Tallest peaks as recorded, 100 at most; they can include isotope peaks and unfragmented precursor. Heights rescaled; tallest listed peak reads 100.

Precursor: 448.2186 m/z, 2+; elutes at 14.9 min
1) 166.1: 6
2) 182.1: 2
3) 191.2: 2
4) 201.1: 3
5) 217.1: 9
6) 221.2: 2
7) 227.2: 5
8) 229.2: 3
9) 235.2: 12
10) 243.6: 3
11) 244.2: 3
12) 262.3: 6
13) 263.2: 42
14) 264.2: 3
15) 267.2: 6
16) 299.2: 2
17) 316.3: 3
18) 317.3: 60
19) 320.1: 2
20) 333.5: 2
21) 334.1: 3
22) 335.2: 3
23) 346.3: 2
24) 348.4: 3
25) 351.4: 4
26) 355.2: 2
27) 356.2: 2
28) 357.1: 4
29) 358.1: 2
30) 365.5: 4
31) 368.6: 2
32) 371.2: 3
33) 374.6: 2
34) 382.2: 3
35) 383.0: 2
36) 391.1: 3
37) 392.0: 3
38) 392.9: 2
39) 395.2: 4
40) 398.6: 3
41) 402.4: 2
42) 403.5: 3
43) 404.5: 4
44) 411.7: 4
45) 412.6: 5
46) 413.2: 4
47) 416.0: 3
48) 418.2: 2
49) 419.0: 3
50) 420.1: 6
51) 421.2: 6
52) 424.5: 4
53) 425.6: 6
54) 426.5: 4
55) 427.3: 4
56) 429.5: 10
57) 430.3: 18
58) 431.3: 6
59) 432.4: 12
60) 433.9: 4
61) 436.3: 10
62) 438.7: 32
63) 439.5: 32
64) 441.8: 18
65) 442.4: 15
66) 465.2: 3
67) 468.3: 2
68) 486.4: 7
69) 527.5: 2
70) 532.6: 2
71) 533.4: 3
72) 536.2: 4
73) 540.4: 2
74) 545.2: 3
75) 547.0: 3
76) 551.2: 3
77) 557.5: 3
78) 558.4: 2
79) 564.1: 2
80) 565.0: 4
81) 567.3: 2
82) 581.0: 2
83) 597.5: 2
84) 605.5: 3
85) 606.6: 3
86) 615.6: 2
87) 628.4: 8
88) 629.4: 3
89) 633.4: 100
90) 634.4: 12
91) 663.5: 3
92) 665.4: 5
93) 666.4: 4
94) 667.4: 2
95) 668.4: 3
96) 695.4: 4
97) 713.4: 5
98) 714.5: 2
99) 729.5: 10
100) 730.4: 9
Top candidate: FDPANGKF 0.99
Theoretical neutral mass: 894.4236 Da
Error: -1.0 ppm
Explained intensity: 41%
Bonds covered: 2 of 7
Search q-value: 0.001
Identified fragments:
m/z 166.1: y1
m/z 633.4: y6
m/z 317.3: y6 2+
m/z 263.2: b2
m/z 413.2: b4-H2O
m/z 713.4: b7-NH3
m/z 235.2: a2
m/z 439.5: precursor-H2O 2+
m/z 634.4: y6 13C
m/z 714.5: b7-NH3 13C

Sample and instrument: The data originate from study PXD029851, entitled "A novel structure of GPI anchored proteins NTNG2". This one is from Homo sapiens. Sample details: strain: Expi293F; material: purified protein from PI-PLC-released cell supernatant; genotype: transient expression of HA-NTNG2; extract: HA affinity purification, in-gel chymotrypsin digest. Enzymatic digestion was performed using chymotrypsin. The mass spectrometer used for acquisition was LTQ Orbitrap Velos. Expect fragment mass errors of up to 0.5 m/z.